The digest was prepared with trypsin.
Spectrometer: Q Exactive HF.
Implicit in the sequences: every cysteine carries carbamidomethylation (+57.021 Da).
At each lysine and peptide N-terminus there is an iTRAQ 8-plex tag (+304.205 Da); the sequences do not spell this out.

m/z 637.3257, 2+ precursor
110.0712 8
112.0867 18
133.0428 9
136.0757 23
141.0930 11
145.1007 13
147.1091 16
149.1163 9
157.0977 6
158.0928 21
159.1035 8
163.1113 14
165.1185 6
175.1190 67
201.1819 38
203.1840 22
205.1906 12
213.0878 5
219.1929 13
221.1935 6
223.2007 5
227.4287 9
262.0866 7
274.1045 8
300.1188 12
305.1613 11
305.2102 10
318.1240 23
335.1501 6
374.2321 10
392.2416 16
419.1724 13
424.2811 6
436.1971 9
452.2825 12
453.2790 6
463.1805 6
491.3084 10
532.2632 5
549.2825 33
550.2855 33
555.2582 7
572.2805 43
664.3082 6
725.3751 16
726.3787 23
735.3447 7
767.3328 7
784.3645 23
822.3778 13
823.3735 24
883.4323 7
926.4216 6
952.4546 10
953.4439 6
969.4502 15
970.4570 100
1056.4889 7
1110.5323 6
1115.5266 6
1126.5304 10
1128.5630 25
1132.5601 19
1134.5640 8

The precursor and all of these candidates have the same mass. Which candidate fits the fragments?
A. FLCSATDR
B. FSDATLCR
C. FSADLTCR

C, which is FSADLTCR. b and y ion matches: 3 for A, 7 for B and 9 for C.

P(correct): 99%
What each peak is: 112.09 (Imm-R-NH3), 133.04 (Imm-C(cam)), 158.09 (y1-NH3), 175.12 (y1), 274.10 (int(SAD)), 305.21 (cleaved tag), 318.12 (y2-NH3), 335.15 (y2), 419.17 (y3-NH3), 436.20 (y3), 452.28 (b1), 549.28 (y4), 664.31 (y5), 725.38 (b4), 735.34 (y6), 822.38 (y7)